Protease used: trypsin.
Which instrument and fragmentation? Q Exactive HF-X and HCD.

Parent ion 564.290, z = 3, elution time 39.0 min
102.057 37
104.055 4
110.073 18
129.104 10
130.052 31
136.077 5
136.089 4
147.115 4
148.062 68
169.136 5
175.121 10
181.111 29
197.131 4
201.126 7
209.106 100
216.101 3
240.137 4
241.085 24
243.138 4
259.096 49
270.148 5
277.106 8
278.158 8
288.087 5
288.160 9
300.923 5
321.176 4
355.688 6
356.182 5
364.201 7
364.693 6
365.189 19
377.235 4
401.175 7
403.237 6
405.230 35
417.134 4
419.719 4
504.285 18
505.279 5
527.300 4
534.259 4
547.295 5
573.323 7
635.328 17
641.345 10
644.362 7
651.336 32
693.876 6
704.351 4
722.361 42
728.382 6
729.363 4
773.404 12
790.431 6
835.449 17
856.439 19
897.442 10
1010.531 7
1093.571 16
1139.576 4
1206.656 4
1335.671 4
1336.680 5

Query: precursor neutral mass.
1689.848 Da. Working: subtract the proton mass 1.00728 from the m/z, then multiply by 3.

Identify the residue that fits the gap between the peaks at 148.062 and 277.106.
Gap of 129.044 observed, consistent with residue mass 129.043 for glutamate (E).

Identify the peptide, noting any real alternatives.
HAPVPAAEKIDGDIEE (prob. 99%)

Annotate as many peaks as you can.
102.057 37 imm E
104.055 4 ?
110.073 18 imm H
129.104 10 ?
130.052 31 y_1-H2O
136.077 5 ?
136.089 4 ?
147.115 4 ?
148.062 68 y_1
169.136 5 internal PV-CO
175.121 10 ?
181.111 29 a_2
197.131 4 internal PV
201.126 7 ?
209.106 100 b_2
216.101 3 ?
240.137 4 internal PAA
241.085 24 ?
243.138 4 internal IE
259.096 49 y_2-H2O
270.148 5 ?
277.106 8 y_2
278.158 8 b_6-H2O²⁺
288.087 5 internal DGD
288.160 9 ?
300.923 5 ?
321.176 4 ?
355.688 6 ?
356.182 5 ?
364.201 7 ?
364.693 6 ?
365.189 19 ?
377.235 4 a_4
401.175 7 internal IDGD
403.237 6 ?
405.230 35 b_4
417.134 4 ?
419.719 4 ?
504.285 18 ?
505.279 5 ?
527.300 4 ?
534.259 4 ?
547.295 5 ?
573.323 7 b_6
635.328 17 ?
641.345 10 ?
644.362 7 b_7
651.336 32 b_13²⁺
693.876 6 ?
704.351 4 ?
722.361 42 ?
728.382 6 ?
729.363 4 ?
773.404 12 b_8
790.431 6 ?
835.449 17 ?
856.439 19 ?
897.442 10 ?
1010.531 7 ?
1093.571 16 ?
1139.576 4 ?
1206.656 4 ?
1335.671 4 ?
1336.680 5 ?